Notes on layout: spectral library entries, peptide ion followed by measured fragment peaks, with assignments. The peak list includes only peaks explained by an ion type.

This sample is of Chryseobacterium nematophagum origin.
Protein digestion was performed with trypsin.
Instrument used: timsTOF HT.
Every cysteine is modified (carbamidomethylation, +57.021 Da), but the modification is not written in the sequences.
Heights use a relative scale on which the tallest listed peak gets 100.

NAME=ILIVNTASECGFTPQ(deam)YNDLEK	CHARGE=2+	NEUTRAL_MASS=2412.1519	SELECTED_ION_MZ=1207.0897
Mass	norm. int.	Annotation
340.26	2.67	b(3)
389.24	1.06	y(3)
439.33	1.44	b(4)
553.37	1.45	b(5)
618.31	5.17	y(5)
619.24	1.54	int. PQ(deam)YND
654.42	4.10	b(6)
707.44	3.87	b(7)-H2O
725.46	8.00	b(7)
781.37	2.26	y(6)
795.47	2.07	b(8)-NH3
812.48	1.59	b(8)
923.52	1.63	b(9)-H2O
941.54	2.90	b(9)
1007.47	19.04	y(8)
1101.56	2.12	b(10)
1108.51	10.74	y(9)
1198.06	1.53	p-H2O²⁺
1255.58	1.22	y(10)
1288.63	1.72	b(12)-NH3
1305.66	3.41	b(12)
1406.70	4.41	b(13)
1688.71	1.12	y(14)
1974.83	3.33	y(17)
2413.16	100.00	p
Confidence in the match: 95%

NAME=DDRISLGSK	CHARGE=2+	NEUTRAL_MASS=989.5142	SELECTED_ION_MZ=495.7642
Mass	norm. int.	Annotation
291.16	1.47	y(3)
370.14	2.84	b(3)-NH3
380.74	2.64	y(7)²⁺
387.16	1.96	b(3)
438.25	8.14	y(8)²⁺
500.25	1.05	b(4)
559.28	1.33	a(5)
569.27	2.52	b(5)-H2O
586.37	1.10	y(6)-H2O
587.28	7.86	b(5)
604.37	2.74	y(6)
672.37	13.16	a(6)
700.36	9.08	b(6)
729.39	3.78	a(7)
743.44	2.14	y(7)-NH3
757.38	23.71	b(7)
816.42	8.07	a(8)
826.40	2.40	b(8)-H2O
844.42	29.91	b(8)
857.48	2.28	y(8)-H2O
990.53	100.00	p
Confidence in the match: 99%

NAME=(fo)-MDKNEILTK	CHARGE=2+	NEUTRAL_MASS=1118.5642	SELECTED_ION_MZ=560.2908
Mass	norm. int.	Annotation
248.16	3.01	y(2)
357.18	5.22	int. NEI
361.24	8.31	y(3)
385.16	2.99	b(3)-H2O
403.17	1.71	b(3)
470.26	2.11	int. NEIL
474.33	4.11	y(4)
485.27	2.77	int. KNEI
499.20	2.56	b(4)-H2O
500.18	2.64	b(4)-NH3
517.21	3.99	b(4)
551.29	8.50	p-H2O²⁺
551.77	1.82	p-NH3²⁺
585.36	1.97	y(5)-H2O
603.37	7.45	y(5)
618.25	3.62	a(5)
628.24	2.05	b(5)-H2O
629.22	5.26	b(5)-NH3
646.25	25.98	b(5)
699.40	4.15	y(6)-H2O
717.41	28.59	y(6)
731.34	6.29	a(6)
741.33	5.92	b(6)-H2O
742.31	6.32	b(6)-NH3
759.34	20.39	b(6)
844.42	4.82	a(7)
845.51	11.06	y(7)
872.42	6.71	b(7)
945.47	1.01	a(8)
955.46	2.06	b(8)-H2O
960.54	6.41	y(8)
973.47	1.98	b(8)
1119.57	100.00	p
Confidence in the match: 90%

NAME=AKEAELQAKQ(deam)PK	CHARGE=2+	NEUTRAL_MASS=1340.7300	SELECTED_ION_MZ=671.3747
Mass	norm. int.	Annotation
244.16	2.35	y(2)
329.19	3.36	b(3)
400.22	1.36	b(4)
458.23	1.40	int. KEAE
501.31	4.10	y(4)
511.25	1.64	b(5)-H2O
540.80	2.39	b(10)-H2O²⁺
571.81	4.06	y(10)²⁺
572.31	4.19	y(10)²⁺ iso1
572.33	1.27	y(5)
614.35	1.14	a(6)
626.85	1.32	y(11)-H2O²⁺
635.85	5.02	y(11)²⁺
642.34	4.72	b(6)
683.37	1.14	y(6)-NH3
700.41	3.14	y(6)
742.41	2.85	a(7)
770.41	3.27	b(7)
813.47	4.34	y(7)
841.45	3.45	b(8)
924.52	1.36	y(8)-H2O
925.50	1.27	y(8)-NH3
942.52	3.67	y(8)
1013.56	8.40	y(9)
1080.55	6.63	b(10)-H2O
1098.58	6.45	b(10)
1124.60	2.08	y(10)-H2O
1125.59	1.51	y(10)-NH3
1142.61	11.71	y(10)
1270.71	5.46	y(11)
1341.74	100.00	p
Confidence in the match: 98%

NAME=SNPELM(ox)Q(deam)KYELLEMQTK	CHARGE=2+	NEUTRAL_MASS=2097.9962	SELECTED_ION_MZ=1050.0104
Mass	norm. int.	Annotation
376.22	14.26	y(3)
490.24	7.56	y(4)-NH3
507.26	21.96	y(4)
524.24	6.49	b(5)-NH3
636.30	21.24	y(5)
688.29	9.20	b(6)
749.38	13.76	y(6)
817.34	5.06	b(7)
836.42	7.06	y(13)²⁺
862.41	7.49	b(14)²⁺
862.46	10.26	y(7)
945.44	7.27	b(8)
991.50	11.12	y(8)
1041.01	8.13	p-H2O²⁺
1041.50	11.62	p-NH3²⁺
1154.57	5.49	y(9)
1237.55	4.71	b(10)
1592.75	10.84	b(13)
1897.94	100.00	y(15)
Confidence in the match: 95%

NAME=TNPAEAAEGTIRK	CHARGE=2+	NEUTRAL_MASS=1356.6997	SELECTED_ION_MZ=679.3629
Mass	norm. int.	Annotation
298.14	3.58	int. PAE
313.16	1.39	b(3)
367.16	1.73	b(4)-NH3
369.18	3.17	int. PAEA
384.19	2.30	b(4)
496.20	1.52	b(5)-NH3
513.23	3.52	b(5)
574.37	6.73	y(5)
584.27	2.63	b(6)
655.30	2.17	b(7)
670.36	1.40	p-H2O²⁺
703.41	9.32	y(6)
756.44	1.04	y(7)-H2O
774.45	14.03	y(7)
845.49	19.24	y(8)
956.52	5.22	y(9)-H2O
974.53	19.85	y(9)
1045.56	9.37	y(10)
1124.61	5.33	y(11)-H2O
1142.62	100.00	y(11)
1256.66	6.68	y(12)
1357.71	42.26	p
Confidence in the match: 99%